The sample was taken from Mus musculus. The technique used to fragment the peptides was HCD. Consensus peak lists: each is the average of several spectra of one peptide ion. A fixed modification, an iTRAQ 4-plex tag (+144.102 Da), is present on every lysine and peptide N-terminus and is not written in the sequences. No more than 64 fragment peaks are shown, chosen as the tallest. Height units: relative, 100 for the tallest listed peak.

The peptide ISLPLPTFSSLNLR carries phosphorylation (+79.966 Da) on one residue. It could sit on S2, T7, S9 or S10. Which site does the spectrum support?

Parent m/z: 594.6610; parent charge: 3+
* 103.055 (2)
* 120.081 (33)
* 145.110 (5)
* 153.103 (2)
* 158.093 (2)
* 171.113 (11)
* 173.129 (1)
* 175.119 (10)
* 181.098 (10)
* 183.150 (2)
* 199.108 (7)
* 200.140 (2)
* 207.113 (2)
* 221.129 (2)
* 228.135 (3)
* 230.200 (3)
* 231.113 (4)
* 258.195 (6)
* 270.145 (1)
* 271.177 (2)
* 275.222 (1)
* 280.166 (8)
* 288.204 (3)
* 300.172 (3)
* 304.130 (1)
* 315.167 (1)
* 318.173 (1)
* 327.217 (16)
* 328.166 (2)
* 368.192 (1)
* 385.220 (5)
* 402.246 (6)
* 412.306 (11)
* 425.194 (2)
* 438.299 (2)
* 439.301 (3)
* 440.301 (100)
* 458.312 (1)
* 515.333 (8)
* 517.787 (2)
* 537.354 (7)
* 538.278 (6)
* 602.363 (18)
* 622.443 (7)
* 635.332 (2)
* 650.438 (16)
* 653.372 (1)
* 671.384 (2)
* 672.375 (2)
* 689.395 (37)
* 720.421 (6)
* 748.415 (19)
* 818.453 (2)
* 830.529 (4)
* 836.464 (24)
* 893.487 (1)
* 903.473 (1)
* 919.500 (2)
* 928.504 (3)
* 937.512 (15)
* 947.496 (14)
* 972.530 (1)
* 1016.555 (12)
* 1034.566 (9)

Supporting ion data: b5 at 748.415, y8 at 937.512 and y9 at 1034.566. Fit: S2, not T7. A modification at S2 accounts for y6 at 689.395, b5 at 748.415 and y7 at 836.464, whereas one at S9 does not. A modification at S2 accounts for y6 at 689.395, b5 at 748.415 and y7 at 836.464, whereas one at S10 does not. The site is S2, that is, IS(+79.97)LPLPTFSSLNLR.

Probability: 0.99
Ions assigned: 120.081 imm. F | 145.110 cleaved tag | 158.093 y1-NH3 | 171.113 internal PT-CO | 175.119 y1 | 181.098 internal PT-H2O | 199.108 internal PT | 200.140 internal LN-CO | 228.135 internal LN | 230.200 a1 | 258.195 b1 | 271.177 y2-NH3 | 288.204 y2 | 315.167 internal SLN | 327.217 b2-H3PO4 | 385.220 y3-NH3 | 402.246 y3 | 425.194 b2 | 440.301 b3-H3PO4 | 515.333 y4 | 517.787 y9++ | 537.354 b4-H3PO4 | 538.278 b3 | 602.363 y5 | 635.332 b4 | 650.438 b5-H3PO4 | 671.384 y6-H2O | 672.375 y6-NH3 | 689.395 y6 | 720.421 a5 | 748.415 b5 | 818.453 y7-H2O | 836.464 y7 | 919.500 y8-H2O | 928.504 b7-H2O | 937.512 y8 | 1016.555 y9-H2O | 1034.566 y9